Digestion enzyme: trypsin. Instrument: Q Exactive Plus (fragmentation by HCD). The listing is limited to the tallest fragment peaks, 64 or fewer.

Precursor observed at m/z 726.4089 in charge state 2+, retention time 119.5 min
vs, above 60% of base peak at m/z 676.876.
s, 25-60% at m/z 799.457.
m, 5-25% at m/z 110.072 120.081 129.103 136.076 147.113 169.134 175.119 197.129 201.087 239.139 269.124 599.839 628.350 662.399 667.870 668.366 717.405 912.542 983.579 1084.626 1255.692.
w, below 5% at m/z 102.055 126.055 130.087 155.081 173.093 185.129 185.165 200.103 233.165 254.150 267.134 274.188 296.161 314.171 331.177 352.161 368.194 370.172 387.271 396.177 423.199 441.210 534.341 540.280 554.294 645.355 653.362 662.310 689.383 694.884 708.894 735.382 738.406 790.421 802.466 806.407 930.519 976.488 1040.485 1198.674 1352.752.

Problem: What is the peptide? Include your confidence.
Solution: VPGNTAIHQFLVR (prob. 0.99)

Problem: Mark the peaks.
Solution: 110.072 is Imm-H; 120.081 is Imm-F; 155.081 is internal PG; 169.134 is a2; 173.093 is internal TA; 175.119 is y1; 185.129 is internal AI; 197.129 is b2; 254.150 is b3; 269.124 is internal PGN; 274.188 is y2; 368.194 is b4; 370.172 is internal PGNT; 387.271 is y3; 441.210 is internal PGNTA; 534.341 is y4; 540.280 is b6; 554.294 is internal PGNTAI; 599.839 is y10²⁺; 628.350 is y11²⁺; 653.362 is b7; 662.399 is y5; 667.870 is y12-H2O²⁺; 668.366 is y12-NH3²⁺; 676.876 is y12²⁺; 717.405 is precursor-H2O²⁺; 790.421 is b8; 799.457 is y6; 912.542 is y7; 983.579 is y8; 1084.626 is y9; 1198.674 is y10; 1255.692 is y11; 1352.752 is y12

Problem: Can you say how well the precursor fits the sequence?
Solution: The error is -0.9 ppm relative to the theoretical m/z of 726.4095.

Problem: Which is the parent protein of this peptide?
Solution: Serine/threonine-protein kinase Genghis Khan (gek, Q9W1B0), residues 983 to 995.

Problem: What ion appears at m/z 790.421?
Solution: mz=790.421; ion=b8; description=the first 8 residues (VPGNTAIH), charge 1+

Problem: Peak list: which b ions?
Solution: b2, b3, b4, b6, b7 and b8.